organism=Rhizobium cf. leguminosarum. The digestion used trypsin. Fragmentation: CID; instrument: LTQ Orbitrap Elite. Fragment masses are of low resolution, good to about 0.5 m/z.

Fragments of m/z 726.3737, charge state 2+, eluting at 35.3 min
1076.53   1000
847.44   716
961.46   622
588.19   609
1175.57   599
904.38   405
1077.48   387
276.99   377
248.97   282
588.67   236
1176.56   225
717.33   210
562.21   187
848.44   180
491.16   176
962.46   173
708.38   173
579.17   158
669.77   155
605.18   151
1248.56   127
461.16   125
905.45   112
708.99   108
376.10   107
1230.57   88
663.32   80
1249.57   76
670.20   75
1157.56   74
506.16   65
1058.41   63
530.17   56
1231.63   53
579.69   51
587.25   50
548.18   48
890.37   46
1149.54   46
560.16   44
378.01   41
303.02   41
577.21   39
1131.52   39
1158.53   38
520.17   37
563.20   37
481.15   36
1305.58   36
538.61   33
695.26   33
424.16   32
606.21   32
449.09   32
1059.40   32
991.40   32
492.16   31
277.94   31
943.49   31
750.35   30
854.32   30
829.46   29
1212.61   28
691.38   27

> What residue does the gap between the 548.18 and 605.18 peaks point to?
The step is 57.00; glycine (G) has residue mass 57.02 and matches it.

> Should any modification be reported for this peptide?
No, none.

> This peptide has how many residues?
The peptide is 15 residues long.

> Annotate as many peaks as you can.
303.02  y3
461.16  y5
562.21  y6
663.32  y7
750.35  y8
847.44  y9
424.16  y9++
904.38  y10
961.46  y11
481.15  y11++
1076.53  y12
538.61  y12++
1175.57  y13
588.19  y13++
669.77  y14++
276.99  b2
376.10  b3
491.16  b4
548.18  b5
605.18  b6
890.37  b9
991.40  b10
1149.54  b12
1248.56  b13
1305.58  b14
829.46  y9-H2O
943.49  y11-H2O
1058.41  y12-H2O
1157.56  y13-H2O
579.17  y13-H2O++
530.17  b5-H2O
587.25  b6-H2O
1131.52  b12-H2O
1230.57  b13-H2O
248.97  a2
520.17  a5
577.21  a6
717.33  p-H2O++
492.16  b4 M+1
563.20  y6 M+1
606.21  b6 M+1
848.44  y9 M+1
905.45  y10 M+1
962.46  y11 M+1
1077.48  y12 M+1
1176.56  y13 M+1
1231.63  b13-H2O M+1
1249.57  b13 M+1

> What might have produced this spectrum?
- LYVDGGPSTTGTVGK - 99%

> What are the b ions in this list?
b2, b3, b4, b5, b6, b9, b10, b12, b13 and b14.

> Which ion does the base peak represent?
At m/z 1076.53 the ion is y12, which denotes the last 12 residues (DGGPSTTGTVGK), charge 1+.

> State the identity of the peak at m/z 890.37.
m/z: 890.37 | Ion: b9 | Description: the first 9 residues (LYVDGGPST), charge 1+

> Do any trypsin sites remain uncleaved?
No missed sites.